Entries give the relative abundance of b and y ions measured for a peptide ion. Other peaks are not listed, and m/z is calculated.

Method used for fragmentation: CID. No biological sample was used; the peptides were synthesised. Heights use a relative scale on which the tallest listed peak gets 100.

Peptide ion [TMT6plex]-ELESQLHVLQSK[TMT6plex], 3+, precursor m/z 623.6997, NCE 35
376.276,8.0 "y1"
463.308,23.0 "y2"
470.793,6.0 "y6^2+"
472.297,1.0 "b2"
533.790,100.0 "b7^2+"
583.324,63.0 "b8^2+"
591.366,31.0 "y3"
601.339,6.0 "b3"
634.880,2.0 "y9^2+"
639.866,20.0 "b9^2+"
688.371,2.0 "b4"
703.896,14.0 "b10^2+"
704.450,72.0 "y4"
747.412,6.0 "b11^2+"
755.943,1.0 "y11^2+"
803.519,20.0 "y5"
816.430,11.0 "b5"
929.514,30.0 "b6"
940.578,3.0 "y6"
1066.573,1.0 "b7"

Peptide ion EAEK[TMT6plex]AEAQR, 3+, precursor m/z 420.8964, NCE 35
175.119,15.0 "y1"
187.611,2.0 "y3^2+"
201.087,15.0 "b2"
252.132,4.0 "y4^2+"
287.651,11.0 "y5^2+"
303.178,17.0 "y2"
330.130,8.0 "b3"
344.197,8.0 "b4^2+"
374.215,100.0 "y3"
379.716,46.0 "b5^2+"
444.237,16.0 "b6^2+"
466.280,20.0 "y6^2+"
479.756,4.0 "b7^2+"
503.257,99.0 "y4"
530.801,15.0 "y7^2+"
543.785,10.0 "b8^2+"
566.320,2.0 "y8^2+"
574.294,77.0 "y5"
687.387,22.0 "b4"

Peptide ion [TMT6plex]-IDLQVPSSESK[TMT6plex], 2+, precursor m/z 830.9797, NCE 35
343.254,6.0 "b1"
376.276,4.0 "y1"
458.281,34.0 "b2"
463.308,11.0 "y2"
571.365,10.0 "b3"
592.350,3.0 "y3"
679.382,4.0 "y4"
699.424,50.0 "b4"
766.414,4.0 "y5"
798.492,60.0 "b5"
863.467,100.0 "y6"
962.536,21.0 "y7"
982.577,1.0 "b7"
1069.609,1.0 "b8"
1090.594,9.0 "y8"
1198.652,7.0 "b9"
1203.678,26.0 "y9"
1285.684,2.0 "b10"
1318.705,12.0 "y10"

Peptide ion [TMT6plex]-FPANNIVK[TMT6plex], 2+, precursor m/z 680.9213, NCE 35
376.276,32.0 "y1"
377.239,37.0 "b1"
444.279,21.0 "y6^2+"
474.291,3.0 "b2"
475.344,19.0 "y2"
492.806,6.0 "y7^2+"
545.328,3.0 "b3"
588.428,7.0 "y3"
659.371,10.0 "b4"
702.471,6.0 "y4"
773.414,7.0 "b5"
816.514,6.0 "y5"
886.498,9.0 "b6"
887.551,4.0 "y6"
984.604,100.0 "y7"
985.567,17.0 "b7"

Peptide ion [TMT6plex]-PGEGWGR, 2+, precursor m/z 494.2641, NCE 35
175.119,18.0 "y1"
232.140,3.0 "y2"
302.646,1.0 "y5^2+"
327.223,2.0 "b1"
331.156,1.0 "y6^2+"
384.244,15.0 "b2"
418.220,7.0 "y3"
475.241,100.0 "y4"
513.287,86.0 "b3"
570.308,39.0 "b4"
604.284,8.0 "y5"
661.305,18.0 "y6"
756.388,53.0 "b5"
813.409,67.0 "b6"